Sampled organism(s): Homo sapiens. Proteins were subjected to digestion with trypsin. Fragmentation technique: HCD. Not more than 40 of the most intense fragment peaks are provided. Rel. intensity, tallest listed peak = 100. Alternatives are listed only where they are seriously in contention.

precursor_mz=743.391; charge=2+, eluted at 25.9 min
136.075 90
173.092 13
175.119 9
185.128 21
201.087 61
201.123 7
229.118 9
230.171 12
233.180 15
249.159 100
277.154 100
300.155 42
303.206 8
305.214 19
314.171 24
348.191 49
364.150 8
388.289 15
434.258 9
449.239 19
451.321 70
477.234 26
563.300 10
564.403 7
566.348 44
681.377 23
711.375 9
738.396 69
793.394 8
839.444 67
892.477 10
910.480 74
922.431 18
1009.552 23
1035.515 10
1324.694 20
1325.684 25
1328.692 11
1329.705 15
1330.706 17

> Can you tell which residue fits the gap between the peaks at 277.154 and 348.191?
Difference 71.037, in line with alanine (A) (residue mass 71.037).

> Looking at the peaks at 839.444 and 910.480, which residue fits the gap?
The separation is 71.036, consistent with alanine (A) at residue mass 71.037.

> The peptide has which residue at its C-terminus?
It is lysine (K).

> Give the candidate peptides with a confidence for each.
YLAEVATGDDK[+304.2071] (very high, 99%)

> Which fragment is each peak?
  136.075 immonium Y
  173.092 internal-AT
  185.128 internal-LA
  201.087 internal-AE
  201.123 internal-EV-CO
  229.118 internal-EV
  249.159 a2
  277.154 b2
  300.155 internal-AEV
  305.214 cleaved tag
  314.171 internal-LAE
  348.191 b3
  449.239 a4
  451.321 y1
  477.234 b4
  566.348 y2
  681.377 y3
  738.396 y4
  839.444 y5
  892.477 y6-H2O
  910.480 y6
  1009.552 y7

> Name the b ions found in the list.
b2, b3 and b4.

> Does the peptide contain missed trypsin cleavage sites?
Missed sites: 0.

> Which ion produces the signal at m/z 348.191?
The signal at m/z 348.191 corresponds to b3, namely the first 3 residues (YLA), charge 1+.